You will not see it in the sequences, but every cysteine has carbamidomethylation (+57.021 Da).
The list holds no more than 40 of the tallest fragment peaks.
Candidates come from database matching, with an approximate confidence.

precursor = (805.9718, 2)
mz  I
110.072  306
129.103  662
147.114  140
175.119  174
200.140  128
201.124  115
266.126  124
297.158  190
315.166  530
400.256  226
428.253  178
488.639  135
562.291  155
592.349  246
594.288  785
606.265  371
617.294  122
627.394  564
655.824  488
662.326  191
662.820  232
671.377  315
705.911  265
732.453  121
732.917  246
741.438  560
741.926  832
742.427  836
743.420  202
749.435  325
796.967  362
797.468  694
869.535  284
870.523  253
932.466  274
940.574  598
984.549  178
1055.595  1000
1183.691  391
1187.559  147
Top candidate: ISNLKDAKNPNLRK [0.99]
Calculated monoisotopic mass: 1609.9264 Da
Error: +1.6 ppm
Matched intensity: 59%
Backbone bonds with an ion: 10 of 13
Taxon: Homo sapiens
Neutral mass: 1609.929 Da
Interpreted peaks: 129.103 y1-H2O | 147.114 y1 | 200.140 internal AK | 201.124 b2 | 297.158 b3-H2O | 315.166 b3 | 400.256 a4 | 428.253 b4 | 592.349 y10 2+ | 627.394 y5 | 671.377 b6 | 705.911 y12 2+ | 732.917 b13 2+ | 741.438 y6 | 749.435 y13 2+ | 796.967 p-H2O 2+ | 797.468 p-NH3 2+ | 869.535 y7 | 940.574 y8 | 984.549 b9 | 1055.595 y9 | 1183.691 y10

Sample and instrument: Sampled organism(s): Homo sapiens. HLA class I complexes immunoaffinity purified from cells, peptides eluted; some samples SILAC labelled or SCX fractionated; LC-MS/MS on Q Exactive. Experimental condition: strain: HCC1937; material: cells; extract: HLA class I bound peptides (immunoprecipitation); method: Q Exactive. How were the ions fragmented? By HCD.